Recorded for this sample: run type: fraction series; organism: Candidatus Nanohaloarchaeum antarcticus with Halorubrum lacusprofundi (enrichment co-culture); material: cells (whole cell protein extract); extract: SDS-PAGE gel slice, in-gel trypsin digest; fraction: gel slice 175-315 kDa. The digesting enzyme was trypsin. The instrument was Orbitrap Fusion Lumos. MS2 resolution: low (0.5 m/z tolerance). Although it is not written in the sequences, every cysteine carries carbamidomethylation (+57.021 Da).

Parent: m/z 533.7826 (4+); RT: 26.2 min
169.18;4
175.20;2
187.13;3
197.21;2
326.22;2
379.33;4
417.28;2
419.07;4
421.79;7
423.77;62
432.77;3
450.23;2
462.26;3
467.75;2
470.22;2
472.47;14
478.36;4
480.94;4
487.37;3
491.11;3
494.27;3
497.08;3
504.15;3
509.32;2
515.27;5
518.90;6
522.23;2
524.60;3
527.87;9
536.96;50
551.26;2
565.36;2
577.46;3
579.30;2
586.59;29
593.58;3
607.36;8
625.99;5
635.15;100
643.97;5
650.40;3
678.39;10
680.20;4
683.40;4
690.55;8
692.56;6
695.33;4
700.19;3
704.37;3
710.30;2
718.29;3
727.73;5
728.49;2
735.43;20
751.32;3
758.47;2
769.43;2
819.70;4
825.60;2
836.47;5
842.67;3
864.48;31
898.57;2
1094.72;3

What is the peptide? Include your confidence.
#1 LAHGVEAGEPVETPTVVRDR | very high

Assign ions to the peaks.
175.20 (y1), 842.67 (y7), 421.79 (y7^2), 536.96 (y9^2), 586.59 (y10^2), 635.15 (y11^2), 423.77 (y11^3), 379.33 (b4), 478.36 (b5), 607.36 (b6), 678.39 (b7), 735.43 (b8), 864.48 (b9), 432.77 (b9^2), 527.87 (y9-H2O^2), 472.47 (y8^2 or b10-H2O^2)

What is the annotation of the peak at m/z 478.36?
m/z 478.36, ion b5, the first 5 residues (LAHGV), charge 1+.

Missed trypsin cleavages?
The sequence shows 1: after R18.

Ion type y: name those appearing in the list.
y1, y7, y9, y10 and y11.

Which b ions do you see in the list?
b4, b5, b6, b7, b8 and b9.